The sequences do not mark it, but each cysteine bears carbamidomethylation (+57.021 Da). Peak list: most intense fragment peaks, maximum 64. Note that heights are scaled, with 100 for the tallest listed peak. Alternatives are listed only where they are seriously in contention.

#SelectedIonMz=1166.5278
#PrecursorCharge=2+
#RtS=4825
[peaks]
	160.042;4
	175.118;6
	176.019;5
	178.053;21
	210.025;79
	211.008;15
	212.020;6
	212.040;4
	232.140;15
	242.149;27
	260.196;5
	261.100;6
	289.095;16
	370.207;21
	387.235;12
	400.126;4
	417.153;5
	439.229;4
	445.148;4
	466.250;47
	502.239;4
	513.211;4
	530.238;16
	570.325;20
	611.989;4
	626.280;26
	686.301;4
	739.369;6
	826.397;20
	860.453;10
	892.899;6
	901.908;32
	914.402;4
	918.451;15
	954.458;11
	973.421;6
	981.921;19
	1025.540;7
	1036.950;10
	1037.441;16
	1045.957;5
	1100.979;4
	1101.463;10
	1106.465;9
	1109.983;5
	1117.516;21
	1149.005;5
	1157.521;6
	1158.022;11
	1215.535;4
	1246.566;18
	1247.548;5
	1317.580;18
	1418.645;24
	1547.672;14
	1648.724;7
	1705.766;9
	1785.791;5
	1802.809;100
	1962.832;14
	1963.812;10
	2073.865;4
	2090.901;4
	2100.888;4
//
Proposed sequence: IQQCPGTETAEYQSLCPHGR
Assignment confidence: near certain
Precursor mass error: +1.6 ppm
Neutral mass: 2331.041 Da
Annotated peaks: 175.118 y1, 232.140 y2, 466.250 y4, 626.280 y5, 739.369 y6, 826.397 y7, 954.458 y8, 1117.516 y9, 1246.566 y10, 1418.645 y12, 1547.672 y13, 1648.724 y14, 1705.766 y15, 1802.809 y16, 901.908 y16++, 1962.832 y17, 981.921 y17++, 2090.901 y18, 1045.957 y18++, 1109.983 y19++, 242.149 b2, 370.207 b3, 530.238 b4, 914.402 b8, 1215.535 b11, 2100.888 b18, 1785.791 y16-NH3, 892.899 y16-H2O++, 973.421 y17-NH3++, 2073.865 y18-NH3, 1036.950 y18-H2O++, 1037.441 y18-NH3++, 1100.979 y19-H2O++, 1101.463 y19-NH3++, 513.211 b4-NH3, 502.239 a4, 1157.521 prec-H2O++, 1158.022 prec-NH3++, 261.100 int(QC-CO), 289.095 int(QC), 417.153 int(QQC)

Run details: Species in the dataset: Homo sapiens and Mus musculus. Digestion protease: trypsin. Instrument | Q Exactive.